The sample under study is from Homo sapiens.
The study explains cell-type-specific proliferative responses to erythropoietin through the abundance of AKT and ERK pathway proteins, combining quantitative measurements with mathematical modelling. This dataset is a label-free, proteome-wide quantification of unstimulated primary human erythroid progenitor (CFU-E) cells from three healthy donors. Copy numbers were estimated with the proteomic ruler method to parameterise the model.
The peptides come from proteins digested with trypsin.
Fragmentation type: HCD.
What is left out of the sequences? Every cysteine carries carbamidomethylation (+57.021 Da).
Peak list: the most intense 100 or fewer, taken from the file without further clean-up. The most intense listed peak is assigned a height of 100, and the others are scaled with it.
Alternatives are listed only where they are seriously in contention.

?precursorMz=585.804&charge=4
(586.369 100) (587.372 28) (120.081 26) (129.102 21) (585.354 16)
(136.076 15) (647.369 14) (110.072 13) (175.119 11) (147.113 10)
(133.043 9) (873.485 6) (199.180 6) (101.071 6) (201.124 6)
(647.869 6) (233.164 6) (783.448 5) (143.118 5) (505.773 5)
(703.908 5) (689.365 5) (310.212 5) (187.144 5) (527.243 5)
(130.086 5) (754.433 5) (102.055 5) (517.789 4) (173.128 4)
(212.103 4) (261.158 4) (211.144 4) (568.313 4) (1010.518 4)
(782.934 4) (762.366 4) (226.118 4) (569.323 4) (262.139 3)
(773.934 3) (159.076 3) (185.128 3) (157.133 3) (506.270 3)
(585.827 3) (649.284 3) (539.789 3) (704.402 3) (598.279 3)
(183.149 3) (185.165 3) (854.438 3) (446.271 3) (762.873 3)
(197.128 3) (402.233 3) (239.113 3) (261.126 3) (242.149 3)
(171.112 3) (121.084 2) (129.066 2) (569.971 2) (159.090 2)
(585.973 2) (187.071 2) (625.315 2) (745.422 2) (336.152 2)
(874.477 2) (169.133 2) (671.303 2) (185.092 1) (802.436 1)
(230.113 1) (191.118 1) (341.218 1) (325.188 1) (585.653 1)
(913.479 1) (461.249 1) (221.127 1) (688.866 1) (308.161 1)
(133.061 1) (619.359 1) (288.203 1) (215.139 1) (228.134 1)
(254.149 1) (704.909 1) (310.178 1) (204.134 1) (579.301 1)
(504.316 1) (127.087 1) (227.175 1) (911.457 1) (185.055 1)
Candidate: QTISN[Deamidated]ACGTIGLIHAIANNKDK [0.95]
Formula: C98H166N30O34S
Calculated monoisotopic mass: 2339.1903 Da
Explained intensity: 28%
From protein: Ubiquitin carboxyl-terminal hydrolase isozyme L3 (UCHL3, P15374)
Residues: 89-110
Protein's organism: Homo sapiens
Neutral mass: 2339.187 Da
Residues whose order the peaks leave open: Q1-T2, I3-C7, G11-I13, A17-K20
Assigned peaks: 101.07 is a1+, 110.07 is immonium H, 129.10 is y1-H2O+, 130.09 is y1-NH3+, 133.04 is immonium C(cam), 147.11 is y1+, 212.10 is b2-H2O+, 230.11 is b2+, 262.14 is y2+, 325.19 is b3-H2O+, 505.77 is y9++, 527.24 is b5-H2O+, 598.28 is b6-H2O+, 647.37 is y12++, 647.87 is y12++ iso1, 689.37 is y6+, 703.91 is y13++, 745.42 is y14-H2O++, 754.43 is y14++, 773.93 is y15-H2O++, 782.93 is y15++, 802.44 is y7+, 854.44 is y16-NH3++, 873.49 is y8+, 1010.52 is y9+